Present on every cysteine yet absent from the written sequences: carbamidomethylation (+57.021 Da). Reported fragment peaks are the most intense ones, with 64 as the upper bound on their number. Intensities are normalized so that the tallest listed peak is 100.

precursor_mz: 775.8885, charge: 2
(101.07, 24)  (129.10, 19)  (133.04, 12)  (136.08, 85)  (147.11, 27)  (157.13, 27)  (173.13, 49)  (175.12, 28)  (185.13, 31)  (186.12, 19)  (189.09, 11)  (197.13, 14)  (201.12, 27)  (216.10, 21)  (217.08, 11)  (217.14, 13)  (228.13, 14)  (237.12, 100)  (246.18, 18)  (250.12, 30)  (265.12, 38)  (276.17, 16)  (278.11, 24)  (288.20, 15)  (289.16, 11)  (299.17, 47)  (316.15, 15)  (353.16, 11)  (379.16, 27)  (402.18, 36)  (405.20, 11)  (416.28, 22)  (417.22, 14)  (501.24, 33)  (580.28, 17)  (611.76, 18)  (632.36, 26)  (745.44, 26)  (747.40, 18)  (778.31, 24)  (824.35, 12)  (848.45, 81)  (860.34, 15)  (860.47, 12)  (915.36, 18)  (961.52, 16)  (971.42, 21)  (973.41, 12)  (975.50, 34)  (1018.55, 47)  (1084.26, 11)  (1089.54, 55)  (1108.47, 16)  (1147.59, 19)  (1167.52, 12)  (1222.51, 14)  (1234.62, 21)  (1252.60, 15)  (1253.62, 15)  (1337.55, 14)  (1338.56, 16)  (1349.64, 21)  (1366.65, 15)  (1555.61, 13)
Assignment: LANYNDDLSEAVVK (99%)
Formula: C67H107N17O25
Calculated monoisotopic mass: 1549.7624 Da
Precursor mass error: +0.0 ppm
Bonds covered: 10 of 13
Residues the ladder does not order: L1-A2, S9-E10, A11-V12
Annotation: 129.10: y1-H2O; 136.08: imm Y; 147.11: y1; 157.13: a2; 185.13: b2; 246.18: y2; 299.17: b3; 316.15: int. DLS; 416.28: y4; 632.36: y6; 745.44: y7; 860.47: y8; 975.50: y9; 1089.54: y10; 1252.60: y11; 1253.62: y11 M+1; 1366.65: y12

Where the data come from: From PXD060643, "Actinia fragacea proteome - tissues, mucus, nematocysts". The sample was sourced from Actinia fragacea. Sample details: material: nematocysts; extract: SDT buffer protein extract, trypsin digest. The protein sample was treated with trypsin for digestion. Source instrument: Q Exactive HF.